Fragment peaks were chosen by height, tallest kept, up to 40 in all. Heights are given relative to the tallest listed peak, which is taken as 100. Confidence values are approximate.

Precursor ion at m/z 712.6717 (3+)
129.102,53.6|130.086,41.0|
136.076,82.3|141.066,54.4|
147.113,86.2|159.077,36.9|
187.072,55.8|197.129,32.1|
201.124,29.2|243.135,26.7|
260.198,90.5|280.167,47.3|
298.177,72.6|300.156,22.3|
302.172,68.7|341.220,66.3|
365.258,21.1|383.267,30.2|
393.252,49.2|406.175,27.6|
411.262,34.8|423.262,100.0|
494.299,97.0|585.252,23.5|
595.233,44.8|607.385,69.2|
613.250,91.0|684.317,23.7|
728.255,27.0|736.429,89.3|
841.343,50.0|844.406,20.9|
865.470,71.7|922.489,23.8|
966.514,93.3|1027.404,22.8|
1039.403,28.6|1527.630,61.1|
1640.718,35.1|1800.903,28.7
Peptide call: ADLEM[Oxidation]QIESLTEELAYLK + an aluminium ion in place of three protons (+23.958 Da) (site open)
How sure: very likely, 90%
Observed mass: 2134.993 Da
Assignments:
| m/z | ion |
|---|---|
| 129.102 | y1-H2O |
| 130.086 | y1-NH3 |
| 136.076 | imm Y |
| 147.113 | y1 |
| 159.077 | a2 |
| 187.072 | b2 |
| 201.124 | internal SL |
| 243.135 | internal IE |
| 260.198 | y2 |
| 300.156 | b3 |
| 302.172 | internal SLT |
| 423.262 | y3 |
| 494.299 | y4 |
| 607.385 | y5 |
| 728.255 | b6 |
| 736.429 | y6 |
| 841.343 | b7 |
| 865.470 | y7 |
| 966.514 | y8 |
| 1039.403 | b9-H2O |

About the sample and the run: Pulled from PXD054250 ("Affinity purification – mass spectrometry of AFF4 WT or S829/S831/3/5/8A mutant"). The sample analysed here came from Homo sapiens. The digesting enzyme was trypsin. Acquired on Orbitrap Fusion Lumos. The peak lists were processed by MaxQuant, which moves fragments of known charge to their 1+ m/z.